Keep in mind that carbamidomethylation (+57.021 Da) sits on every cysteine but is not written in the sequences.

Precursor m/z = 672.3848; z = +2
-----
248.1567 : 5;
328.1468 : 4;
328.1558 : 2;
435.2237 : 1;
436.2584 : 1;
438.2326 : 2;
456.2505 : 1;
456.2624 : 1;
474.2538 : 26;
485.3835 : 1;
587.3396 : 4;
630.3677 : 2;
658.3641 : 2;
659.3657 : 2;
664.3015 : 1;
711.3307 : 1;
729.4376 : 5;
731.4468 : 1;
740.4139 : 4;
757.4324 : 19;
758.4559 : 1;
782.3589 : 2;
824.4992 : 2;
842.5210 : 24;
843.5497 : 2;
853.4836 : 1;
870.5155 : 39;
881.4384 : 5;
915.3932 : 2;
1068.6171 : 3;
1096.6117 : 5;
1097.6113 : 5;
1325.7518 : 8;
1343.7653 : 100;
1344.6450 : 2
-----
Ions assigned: {"prec": 1343.7653, "b8": 870.5155, "y4": 474.2538, "a8": 842.5210, "b7": 757.4324, "a7": 729.4376, "y2": 248.1567, "b10+i": 1097.6113, "b10": 1096.6117, "y5": 587.3396, "PET internal": 328.1468, "a10": 1068.6171, "b6": 658.3641, "a6": 630.3677, "b8-NH3": 853.4836}
Ranking:
1) RLPAGYVIPETK - 90%
Mods: none; Formula: C62H102N16O17; Error: -4.3 ppm; Explained intensity: 85%; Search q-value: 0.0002; Source protein: Desmocollin-2-like (LOC113121061, A0A6P6RN25)

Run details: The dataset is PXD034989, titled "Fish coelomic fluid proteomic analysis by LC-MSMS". Enzyme: trypsin. Instrument | timsTOF Pro.